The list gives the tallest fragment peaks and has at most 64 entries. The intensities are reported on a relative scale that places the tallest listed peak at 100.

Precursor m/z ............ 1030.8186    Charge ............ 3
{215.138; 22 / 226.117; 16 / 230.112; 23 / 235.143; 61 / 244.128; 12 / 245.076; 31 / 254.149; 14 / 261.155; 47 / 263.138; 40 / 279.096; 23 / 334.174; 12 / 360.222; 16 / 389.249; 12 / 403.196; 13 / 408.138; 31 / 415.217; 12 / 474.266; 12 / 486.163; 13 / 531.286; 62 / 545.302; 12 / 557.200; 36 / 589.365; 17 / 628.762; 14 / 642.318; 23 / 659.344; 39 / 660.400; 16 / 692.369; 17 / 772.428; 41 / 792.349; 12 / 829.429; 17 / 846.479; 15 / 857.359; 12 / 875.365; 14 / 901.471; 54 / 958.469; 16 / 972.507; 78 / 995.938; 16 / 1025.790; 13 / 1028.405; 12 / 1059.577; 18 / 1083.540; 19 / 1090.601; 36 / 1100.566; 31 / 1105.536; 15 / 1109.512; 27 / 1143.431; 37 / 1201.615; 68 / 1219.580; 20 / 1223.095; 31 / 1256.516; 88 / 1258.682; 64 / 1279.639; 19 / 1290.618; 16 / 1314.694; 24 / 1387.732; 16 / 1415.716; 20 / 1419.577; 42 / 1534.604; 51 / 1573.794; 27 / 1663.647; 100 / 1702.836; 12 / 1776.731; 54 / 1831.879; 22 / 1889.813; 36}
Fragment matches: int LT = 215.138, int TQ = 230.112, y2-NH3 = 244.128, int DE = 245.076, y2 = 261.155, int YD = 279.096, y3 = 360.222, int YDE = 408.138, y4 = 474.266, b4 = 486.163, y5 = 531.286, b5 = 557.200, b11^2+ = 628.762, y6-NH3 = 642.318, y6 = 659.344, y7 = 772.428, y8 = 901.471, y9 = 972.507, b17^2+ = 995.938, b9 = 1028.405, y10-NH3 = 1083.540, y10 = 1100.566, b10 = 1143.431, y11 = 1201.615, b11 = 1256.516, y12 = 1314.694, b12 = 1419.577, b13 = 1534.604, b14 = 1663.647, b15 = 1776.731, b16 = 1889.813
Peptide candidates: {"[Gln->pyro-Glu]-QMENADAERDIYDELLTQAEIQGNVNK": "near certain"}
Error: +3.0 ppm | Intensity explained: 63% | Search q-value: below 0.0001 | Observed mass: 3089.434 Da | Stretches of unproven order: Q1-N4, D6-R9, N26-K27
Probably mixed in: FTLDC[Carbamidomethyl]THPVEDGIMDAANFEHFLQER (3+), giving y4 = 545.302, y5 = 692.369, y6 = 829.429, b7 = 875.365, y7 = 958.469, y8 = 1105.536, y9 = 1219.580, y10 = 1290.618

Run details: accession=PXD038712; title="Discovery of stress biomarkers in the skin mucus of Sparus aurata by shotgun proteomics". Taxonomy: Sparus aurata. Recorded for this sample: material: skin mucus; treatment: hypoxia. Peptides were generated by digestion with trypsin. The instrument was Q Exactive.